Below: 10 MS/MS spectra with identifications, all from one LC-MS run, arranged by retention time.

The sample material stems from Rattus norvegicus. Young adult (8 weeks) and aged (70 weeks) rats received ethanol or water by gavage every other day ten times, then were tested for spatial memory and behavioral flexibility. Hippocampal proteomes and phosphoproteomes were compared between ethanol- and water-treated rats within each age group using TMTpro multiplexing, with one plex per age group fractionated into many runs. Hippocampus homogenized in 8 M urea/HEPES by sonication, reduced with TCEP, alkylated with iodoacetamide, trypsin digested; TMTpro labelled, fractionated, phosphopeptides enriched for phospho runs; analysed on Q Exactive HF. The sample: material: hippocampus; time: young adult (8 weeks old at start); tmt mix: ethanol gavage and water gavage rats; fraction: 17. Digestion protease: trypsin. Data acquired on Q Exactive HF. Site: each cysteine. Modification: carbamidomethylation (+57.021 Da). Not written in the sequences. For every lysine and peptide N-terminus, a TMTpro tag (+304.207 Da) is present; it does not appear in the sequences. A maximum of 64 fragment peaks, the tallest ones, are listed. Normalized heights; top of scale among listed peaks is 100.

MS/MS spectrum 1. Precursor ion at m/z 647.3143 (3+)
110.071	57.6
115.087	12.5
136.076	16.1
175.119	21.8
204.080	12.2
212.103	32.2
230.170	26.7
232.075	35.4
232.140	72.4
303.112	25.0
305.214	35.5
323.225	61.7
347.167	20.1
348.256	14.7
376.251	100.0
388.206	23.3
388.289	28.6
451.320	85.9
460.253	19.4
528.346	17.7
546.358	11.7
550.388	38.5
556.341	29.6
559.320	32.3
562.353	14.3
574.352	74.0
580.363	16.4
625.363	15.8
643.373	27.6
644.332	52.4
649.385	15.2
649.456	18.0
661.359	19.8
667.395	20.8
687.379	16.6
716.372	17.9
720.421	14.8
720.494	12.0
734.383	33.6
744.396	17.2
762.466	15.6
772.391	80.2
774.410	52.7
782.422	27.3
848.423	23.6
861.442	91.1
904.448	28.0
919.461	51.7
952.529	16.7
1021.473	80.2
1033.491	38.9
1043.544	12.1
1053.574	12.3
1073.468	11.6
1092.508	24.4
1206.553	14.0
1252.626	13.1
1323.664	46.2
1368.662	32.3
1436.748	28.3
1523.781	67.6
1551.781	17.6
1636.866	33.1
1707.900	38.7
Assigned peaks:
175.119,y1
232.140,y2
347.167,y3
460.253,y4
559.320,y5
687.379,y6
774.410,y7
861.442,y8
1021.473,y9
1092.508,y10
1206.553,y11
376.251,b1
574.352,b3
734.383,b4
848.423,b5
919.461,b6
556.341,b3-18
716.372,b4-18
348.256,a1
546.358,a3
305.214,tag ion
Candidate sequences: {"APTCNACSSQVLDGR": "99%"}
Theoretical neutral mass: 1938.9212 Da
Error: -0.1 ppm
Taxon: Rattus norvegicus
Order not fixed by the main ion series: P2-T3
Likely also present: SHDQLTGLDSEK, 3+, precursor 646.69. Ions: y1 451.320, y2 580.363, b3 644.332, y3 667.395, b4 772.391, y4 782.422, y6 952.529, b7 1043.544, y7 1053.574

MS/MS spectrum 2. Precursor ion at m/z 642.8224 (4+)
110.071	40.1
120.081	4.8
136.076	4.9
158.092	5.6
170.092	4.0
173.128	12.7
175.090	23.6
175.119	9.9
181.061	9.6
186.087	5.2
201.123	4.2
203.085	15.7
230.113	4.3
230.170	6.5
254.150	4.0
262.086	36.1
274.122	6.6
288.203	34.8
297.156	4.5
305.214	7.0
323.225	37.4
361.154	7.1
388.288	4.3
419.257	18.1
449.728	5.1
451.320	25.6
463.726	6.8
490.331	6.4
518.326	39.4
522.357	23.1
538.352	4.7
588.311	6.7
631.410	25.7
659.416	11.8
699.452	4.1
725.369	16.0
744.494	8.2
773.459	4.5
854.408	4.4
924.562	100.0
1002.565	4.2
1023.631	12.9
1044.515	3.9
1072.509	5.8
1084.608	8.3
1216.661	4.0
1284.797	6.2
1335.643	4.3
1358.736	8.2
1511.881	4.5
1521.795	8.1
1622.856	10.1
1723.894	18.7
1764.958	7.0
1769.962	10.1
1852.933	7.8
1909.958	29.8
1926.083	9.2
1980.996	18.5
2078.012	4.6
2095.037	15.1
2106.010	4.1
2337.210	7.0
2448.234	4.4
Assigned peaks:
175.119,y1
288.203,y2
588.311,y5
725.369,y6
854.408,y7
158.092,y1-17
110.071,immonium H
136.076,immonium Y
305.214,tag ion
Candidate sequences: {"MAASLNAGETTYSLEHANDLR": "90%"}
Theoretical neutral mass: 2567.2611 Da
Error: -0.2 ppm
Taxon: Rattus norvegicus
Order not fixed by the main ion series: M1-L14, A17-D19

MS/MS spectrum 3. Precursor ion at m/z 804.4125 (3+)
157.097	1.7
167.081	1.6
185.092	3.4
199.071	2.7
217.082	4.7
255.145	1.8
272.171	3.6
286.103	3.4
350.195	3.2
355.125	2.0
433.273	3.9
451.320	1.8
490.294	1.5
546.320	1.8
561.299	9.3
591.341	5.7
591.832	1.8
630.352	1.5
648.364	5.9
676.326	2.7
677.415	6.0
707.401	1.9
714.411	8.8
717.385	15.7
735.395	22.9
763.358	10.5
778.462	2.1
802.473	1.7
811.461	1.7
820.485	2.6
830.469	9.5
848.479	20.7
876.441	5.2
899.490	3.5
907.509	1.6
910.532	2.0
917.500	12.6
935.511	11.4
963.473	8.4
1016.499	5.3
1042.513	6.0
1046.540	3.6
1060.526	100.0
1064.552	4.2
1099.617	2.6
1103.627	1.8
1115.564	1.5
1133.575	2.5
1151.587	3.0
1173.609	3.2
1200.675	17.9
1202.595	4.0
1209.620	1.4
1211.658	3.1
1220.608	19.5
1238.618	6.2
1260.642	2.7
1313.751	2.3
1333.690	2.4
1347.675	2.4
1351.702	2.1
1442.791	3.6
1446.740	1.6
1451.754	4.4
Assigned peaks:
272.171,y2
561.299,y5
676.326,y6
763.358,y7
876.441,y8
963.473,y9
1060.526,y10
1173.609,y11
1260.642,y12
1347.675,y13
433.273,b1
490.294,b2
591.341,b3
648.364,b4
735.395,b5
848.479,b6
935.511,b7
1064.552,b8
1151.587,b9
1238.618,b10
1351.702,b11
255.145,y2-17
1042.513,y10-18
630.352,b4-18
717.385,b5-18
830.469,b6-18
917.500,b7-18
1046.540,b8-18
1133.575,b9-18
1220.608,b10-18
1333.690,b11-18
707.401,a5
820.485,a6
157.097,PS-28 internal
167.081,PS-18 internal
185.092,PS internal
199.071,SE-18 internal
217.082,SE internal
Candidate sequences: {"QGTGSLSESSIPSISDTSTPR": "99%"}
Theoretical neutral mass: 2410.2148 Da
Error: +0.4 ppm
Taxon: Rattus norvegicus
Order not fixed by the main ion series: T17-T19, P20-R21

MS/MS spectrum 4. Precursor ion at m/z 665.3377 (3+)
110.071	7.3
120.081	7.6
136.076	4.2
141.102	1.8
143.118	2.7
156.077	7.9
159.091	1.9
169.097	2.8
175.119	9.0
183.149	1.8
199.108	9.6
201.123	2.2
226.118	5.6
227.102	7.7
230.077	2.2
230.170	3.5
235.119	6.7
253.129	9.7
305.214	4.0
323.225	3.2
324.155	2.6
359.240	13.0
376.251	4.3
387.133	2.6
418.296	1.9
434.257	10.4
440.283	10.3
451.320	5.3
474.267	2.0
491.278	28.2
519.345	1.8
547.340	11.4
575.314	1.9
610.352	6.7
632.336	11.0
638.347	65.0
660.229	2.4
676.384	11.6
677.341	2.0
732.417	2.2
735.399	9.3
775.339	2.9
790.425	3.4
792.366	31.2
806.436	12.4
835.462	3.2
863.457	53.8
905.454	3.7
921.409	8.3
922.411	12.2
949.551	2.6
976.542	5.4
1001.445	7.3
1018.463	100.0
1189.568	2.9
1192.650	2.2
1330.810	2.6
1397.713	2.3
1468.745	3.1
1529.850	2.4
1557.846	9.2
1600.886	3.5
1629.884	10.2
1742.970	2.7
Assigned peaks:
175.119,y1
359.240,y3
474.267,y4
575.314,y5
632.336,y6
792.366,y7
921.409,y8
1018.463,y9
376.251,b1
491.278,b2
638.347,b3
735.399,b4
806.436,b5
863.457,b6
976.542,b7
775.339,y7-17
610.352,a3
835.462,a6
141.102,PA-28 internal
169.097,PA internal
199.108,PE-28 internal
226.118,PAG internal
227.102,PE internal
387.133,PEC internal
660.229,PECGTD internal
120.081,immonium F
305.214,tag ion
Candidate sequences: {"ADFPAGIPECGTDALR": "99%"}
Theoretical neutral mass: 1992.9900 Da
Error: +0.7 ppm
Order not fixed by the main ion series: A14-L15

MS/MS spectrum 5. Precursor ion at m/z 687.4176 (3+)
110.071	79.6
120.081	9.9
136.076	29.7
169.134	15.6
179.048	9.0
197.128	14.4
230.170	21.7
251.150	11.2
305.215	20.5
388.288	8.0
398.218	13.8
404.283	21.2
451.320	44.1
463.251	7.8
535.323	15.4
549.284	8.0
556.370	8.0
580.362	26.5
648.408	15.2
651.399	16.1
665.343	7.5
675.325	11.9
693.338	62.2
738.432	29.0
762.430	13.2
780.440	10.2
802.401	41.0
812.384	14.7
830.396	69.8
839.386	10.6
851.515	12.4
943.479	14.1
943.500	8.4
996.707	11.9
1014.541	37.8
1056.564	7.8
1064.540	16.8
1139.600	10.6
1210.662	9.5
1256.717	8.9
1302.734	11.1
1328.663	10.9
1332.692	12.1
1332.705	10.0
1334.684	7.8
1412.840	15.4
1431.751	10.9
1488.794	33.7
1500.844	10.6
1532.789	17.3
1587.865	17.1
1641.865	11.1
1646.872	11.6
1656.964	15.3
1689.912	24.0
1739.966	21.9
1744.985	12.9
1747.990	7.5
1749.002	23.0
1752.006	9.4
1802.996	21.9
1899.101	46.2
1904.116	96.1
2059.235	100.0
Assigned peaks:
451.320,y1
996.707,y3
556.370,y4(2+)
1412.840,y6
1656.964,y8
404.283,b1
535.323,b2
648.408,b3
1064.540,b6
305.215,tag ion
Candidate sequences: {"VMIWDDLKK": "90%"}
Theoretical neutral mass: 2059.2322 Da
Error: -0.6 ppm
Order not fixed by the main ion series: W4-D5, L7-K8

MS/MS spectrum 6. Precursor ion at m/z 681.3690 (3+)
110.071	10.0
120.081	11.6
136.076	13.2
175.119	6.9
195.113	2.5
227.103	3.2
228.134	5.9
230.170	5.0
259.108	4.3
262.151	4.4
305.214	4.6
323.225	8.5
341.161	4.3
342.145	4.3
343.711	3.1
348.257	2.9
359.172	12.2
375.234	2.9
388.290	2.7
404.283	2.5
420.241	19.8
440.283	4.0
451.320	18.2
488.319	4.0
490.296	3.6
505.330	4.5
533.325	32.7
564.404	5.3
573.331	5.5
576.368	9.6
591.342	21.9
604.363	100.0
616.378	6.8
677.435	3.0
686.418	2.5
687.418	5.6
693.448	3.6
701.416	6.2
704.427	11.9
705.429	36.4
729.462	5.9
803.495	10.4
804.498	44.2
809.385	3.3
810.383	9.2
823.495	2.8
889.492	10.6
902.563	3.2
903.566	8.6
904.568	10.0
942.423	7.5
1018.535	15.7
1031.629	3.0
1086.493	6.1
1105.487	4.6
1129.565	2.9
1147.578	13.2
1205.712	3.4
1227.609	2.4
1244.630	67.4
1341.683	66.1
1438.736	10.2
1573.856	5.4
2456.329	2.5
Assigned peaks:
175.119,y1
262.151,y2
375.234,y3
488.319,y4
616.378,y5
729.462,y6
889.492,y7
1018.535,y8
1147.578,y9
1244.630,y10
1341.683,y11
1438.736,y12
420.241,b1
533.325,b2
604.363,b3
701.416,b4
1129.565,y9-18
1227.609,y10-17
505.330,a2
576.368,a3
195.113,PP internal
227.103,PE internal
305.214,tag ion
Candidate sequences: {"DLAPPPEECLQLISR": "99%"}
Theoretical neutral mass: 2041.0839 Da
Error: +0.6 ppm
Taxon: Rattus norvegicus
Order not fixed by the main ion series: none

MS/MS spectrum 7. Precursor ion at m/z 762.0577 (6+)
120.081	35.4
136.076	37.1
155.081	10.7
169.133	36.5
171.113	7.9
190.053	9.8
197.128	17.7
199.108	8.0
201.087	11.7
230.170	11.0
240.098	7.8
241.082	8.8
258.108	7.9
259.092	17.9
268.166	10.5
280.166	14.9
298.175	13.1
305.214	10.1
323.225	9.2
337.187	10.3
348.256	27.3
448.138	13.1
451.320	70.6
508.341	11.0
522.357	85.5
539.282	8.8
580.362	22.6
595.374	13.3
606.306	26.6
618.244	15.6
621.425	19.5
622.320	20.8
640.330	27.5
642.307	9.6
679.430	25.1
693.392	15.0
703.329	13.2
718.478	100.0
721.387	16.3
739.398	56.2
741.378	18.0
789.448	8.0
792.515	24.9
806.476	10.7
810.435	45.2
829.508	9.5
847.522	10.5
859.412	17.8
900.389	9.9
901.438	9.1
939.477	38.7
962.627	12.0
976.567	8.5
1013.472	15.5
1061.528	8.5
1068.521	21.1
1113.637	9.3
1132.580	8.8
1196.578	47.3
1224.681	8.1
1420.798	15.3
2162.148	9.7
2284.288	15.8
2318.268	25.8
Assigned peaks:
451.320,y1
522.357,y2
621.425,y3
718.478,y4
847.522,y5
976.567,y6
1224.681,y8
1420.798,y10
539.282,b2
640.330,b3
739.398,b4
810.435,b5
939.477,b6
1068.521,b7
1196.578,b8
829.508,y5-18
622.320,b3-18
721.387,b4-18
1132.580,b8-64
155.081,PG internal
169.133,VP-28 internal
171.113,VA internal
197.128,VP internal
199.108,PT internal
201.087,AE internal
240.098,EQ-18 internal
241.082,EE-18 internal
258.108,EQ internal
259.092,EE internal
268.166,LPG internal
280.166,VPT-18 internal
298.175,VPT internal
703.329,PVTFEE internal
120.081,immonium F
305.214,tag ion
Candidate sequences: {"SM[Oxidation]TVAEEQPAGCGLSAGELPGLSASEVPTPVTFEEPVAK": "90%"}
Theoretical neutral mass: 4566.3007 Da
Error: +0.4 ppm
Taxon: Rattus norvegicus
Order not fixed by the main ion series: S1-M2, P9-T29, P30-V31, T32-F33

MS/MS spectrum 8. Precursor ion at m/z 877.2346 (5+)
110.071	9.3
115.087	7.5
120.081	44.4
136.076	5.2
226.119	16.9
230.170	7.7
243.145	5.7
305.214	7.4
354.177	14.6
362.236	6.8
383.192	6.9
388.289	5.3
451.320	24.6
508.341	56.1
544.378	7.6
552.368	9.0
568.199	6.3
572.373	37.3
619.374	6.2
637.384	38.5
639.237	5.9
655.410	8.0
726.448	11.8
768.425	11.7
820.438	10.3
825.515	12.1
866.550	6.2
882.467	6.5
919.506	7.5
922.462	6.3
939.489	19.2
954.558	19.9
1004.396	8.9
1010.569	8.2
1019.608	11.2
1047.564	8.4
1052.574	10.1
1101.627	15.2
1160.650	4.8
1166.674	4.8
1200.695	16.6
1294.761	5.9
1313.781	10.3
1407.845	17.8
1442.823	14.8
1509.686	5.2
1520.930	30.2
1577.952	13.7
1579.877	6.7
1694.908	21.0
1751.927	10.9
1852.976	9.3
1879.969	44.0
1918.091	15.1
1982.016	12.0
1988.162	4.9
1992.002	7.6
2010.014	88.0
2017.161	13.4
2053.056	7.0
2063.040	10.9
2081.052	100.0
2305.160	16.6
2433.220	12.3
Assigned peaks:
451.320,y1
508.341,y2
637.384,y3
768.425,y4
882.467,y5
939.489,y6
1052.574,y7
362.236,b1
572.373,b3
726.448,b5
825.515,b6
954.558,b7
1101.627,b8
1200.695,b9
1313.781,b10
1442.823,b11
1579.877,b12
1694.908,b13
1751.927,b14
2010.014,b16
2081.052,b17
619.374,y3-18
922.462,y6-17
1992.002,b16-18
2063.040,b17-18
544.378,a3
1982.016,a16
2053.056,a17
226.119,PQ internal
354.177,PQQ internal
383.192,PGVE internal
110.071,immonium H
120.081,immonium F
305.214,tag ion
Candidate sequences: {"GPLPGVEFVLEHDGEEAPQQFSEDGDFVIGNMEGK": "99%"}
Theoretical neutral mass: 4381.1346 Da
Error: +0.5 ppm
Taxon: Rattus norvegicus
Order not fixed by the main ion series: P2-L3, P4-G5, P18-V28

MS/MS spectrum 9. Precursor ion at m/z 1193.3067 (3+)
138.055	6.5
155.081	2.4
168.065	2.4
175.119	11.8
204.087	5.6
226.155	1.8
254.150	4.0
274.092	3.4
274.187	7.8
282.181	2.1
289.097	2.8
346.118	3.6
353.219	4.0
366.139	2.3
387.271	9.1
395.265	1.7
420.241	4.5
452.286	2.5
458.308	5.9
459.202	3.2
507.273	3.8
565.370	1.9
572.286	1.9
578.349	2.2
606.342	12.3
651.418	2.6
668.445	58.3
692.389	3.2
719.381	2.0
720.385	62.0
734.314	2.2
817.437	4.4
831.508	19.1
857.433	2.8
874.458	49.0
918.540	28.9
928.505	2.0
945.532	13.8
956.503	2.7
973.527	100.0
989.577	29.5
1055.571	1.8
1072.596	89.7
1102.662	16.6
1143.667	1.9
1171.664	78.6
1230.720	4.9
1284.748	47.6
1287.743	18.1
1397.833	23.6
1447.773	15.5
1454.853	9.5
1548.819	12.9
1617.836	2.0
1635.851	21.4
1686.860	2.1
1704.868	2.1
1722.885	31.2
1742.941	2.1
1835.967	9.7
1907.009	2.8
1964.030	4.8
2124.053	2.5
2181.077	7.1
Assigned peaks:
175.119,y1
274.187,y2
387.271,y3
458.308,y4
668.445,y6
831.508,y7
918.540,y8
989.577,y9
1102.662,y10
1230.720,y11
1287.743,y12
1447.773,y13
1548.819,y14
1635.851,y15
1722.885,y16
1835.967,y17
1907.009,y18
1964.030,y19
2124.053,y20
2181.077,y21
420.241,b1
507.273,b2
606.342,b3
720.385,b4
817.437,b5
874.458,b6
973.527,b7
1072.596,b8
1171.664,b9
1284.748,b10
1397.833,b11
1454.853,b12
1742.941,b15
651.418,y6-17
1617.836,y15-18
1704.868,y16-18
857.433,b6-17
956.503,b7-17
1055.571,b8-17
578.349,a3
692.389,a4
945.532,a7
1143.667,a9
155.081,PG internal
254.150,PGV internal
282.181,PLA internal
289.097,CGA internal
346.118,CGQ internal
353.219,PGVV internal
395.265,PLAL internal
452.286,PGVVV internal
459.202,CGQL internal
565.370,PGVVVL internal
Candidate sequences: {"DSVNPGVVVLLGCGALSSTCGQLASYPLALVR": "99%"}
Theoretical neutral mass: 3576.8969 Da
Error: +0.4 ppm
Taxon: Rattus norvegicus
Order not fixed by the main ion series: P27-L28

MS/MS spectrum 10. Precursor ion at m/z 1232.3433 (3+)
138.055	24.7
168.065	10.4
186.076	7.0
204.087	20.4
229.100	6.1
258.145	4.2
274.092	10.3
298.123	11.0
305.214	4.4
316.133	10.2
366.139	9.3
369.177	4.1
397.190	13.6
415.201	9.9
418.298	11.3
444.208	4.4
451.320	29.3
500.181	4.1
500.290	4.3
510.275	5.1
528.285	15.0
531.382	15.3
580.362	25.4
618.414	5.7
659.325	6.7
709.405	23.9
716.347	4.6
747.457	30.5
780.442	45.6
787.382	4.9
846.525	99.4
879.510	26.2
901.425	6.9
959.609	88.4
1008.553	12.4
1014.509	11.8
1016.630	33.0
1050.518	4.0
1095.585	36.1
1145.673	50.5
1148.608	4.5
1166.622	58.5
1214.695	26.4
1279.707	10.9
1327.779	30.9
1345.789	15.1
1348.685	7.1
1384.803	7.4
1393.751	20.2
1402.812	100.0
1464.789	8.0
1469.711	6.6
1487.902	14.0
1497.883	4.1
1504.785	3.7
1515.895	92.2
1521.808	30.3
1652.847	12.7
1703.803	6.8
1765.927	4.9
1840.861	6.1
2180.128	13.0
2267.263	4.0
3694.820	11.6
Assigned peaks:
451.320,y1
580.362,y2
709.405,y3
780.442,y4
879.510,y5
1008.553,y6
1095.585,y7
1166.622,y8
1279.707,y9
1393.751,y10
1464.789,y11
1521.808,y12
1652.847,y13
1765.927,y14
2180.128,y18
418.298,b1
531.382,b2
618.414,b3
747.457,b4
846.525,b5
959.609,b6
1016.630,b7
1145.673,b8
1345.789,b10
1402.812,b11
1515.895,b12
1148.608,y8-18
1504.785,y12-17
1214.695,b9-18
1327.779,b10-18
1384.803,b11-18
1497.883,b12-18
1487.902,a12
229.100,PM internal
258.145,SLG internal
298.123,PMS-18 internal
316.133,PMS internal
415.201,PMSV internal
528.285,PMSVL internal
659.325,PMSVLM internal
305.214,tag ion
Candidate sequences: {"LISEVIGESLGIPMSVLMGANIASEVAEEK": "99%"}
Theoretical neutral mass: 3694.0070 Da
Error: +0.3 ppm
Taxon: Rattus norvegicus
Order not fixed by the main ion series: S9-L10, P13-V16